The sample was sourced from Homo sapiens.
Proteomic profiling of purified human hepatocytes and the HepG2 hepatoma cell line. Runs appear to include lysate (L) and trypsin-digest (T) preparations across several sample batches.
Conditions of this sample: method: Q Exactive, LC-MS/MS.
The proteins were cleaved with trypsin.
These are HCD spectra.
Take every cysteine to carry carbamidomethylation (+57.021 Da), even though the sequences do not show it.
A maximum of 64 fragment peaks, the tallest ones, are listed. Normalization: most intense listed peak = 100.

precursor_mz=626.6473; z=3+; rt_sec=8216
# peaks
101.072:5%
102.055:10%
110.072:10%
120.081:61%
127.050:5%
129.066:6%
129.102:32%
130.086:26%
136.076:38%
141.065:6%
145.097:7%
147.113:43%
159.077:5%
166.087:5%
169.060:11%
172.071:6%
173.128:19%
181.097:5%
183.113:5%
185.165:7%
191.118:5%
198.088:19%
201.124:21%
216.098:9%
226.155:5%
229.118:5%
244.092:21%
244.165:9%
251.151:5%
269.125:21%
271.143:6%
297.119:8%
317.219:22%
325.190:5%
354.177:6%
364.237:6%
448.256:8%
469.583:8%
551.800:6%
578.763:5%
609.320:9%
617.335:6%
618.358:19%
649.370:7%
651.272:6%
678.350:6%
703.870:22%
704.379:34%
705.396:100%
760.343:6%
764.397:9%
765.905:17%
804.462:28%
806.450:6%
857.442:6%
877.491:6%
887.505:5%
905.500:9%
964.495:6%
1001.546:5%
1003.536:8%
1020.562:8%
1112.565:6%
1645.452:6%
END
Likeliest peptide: EGGAN[Deamidated]GVTATNTVSGLMGLK (0.85)
Modifications: deamidation on N5
Formula: C77H132N22O30S
Mass error: +0.0 ppm
Explained intensity: 43%
Bond coverage: 8 of 19
Protein match: Dihydropyrimidine dehydrogenase [NADP(+)] (DPYD, Q12882)
Residues: 726-745
Fragment annotation: 102.06 a1; 129.10 y1-18; 130.09 y1-17; 147.11 y1; 159.08 a2; 169.06 b2-18; 216.10 a3; 244.09 b3; 297.12 b4-18; 317.22 y3; 448.26 y4; 551.80 y11-18^2; 618.36 y6; 705.40 y7; 804.46 y8; 887.51 y9-18; 905.50 y9; 1001.55 y10-18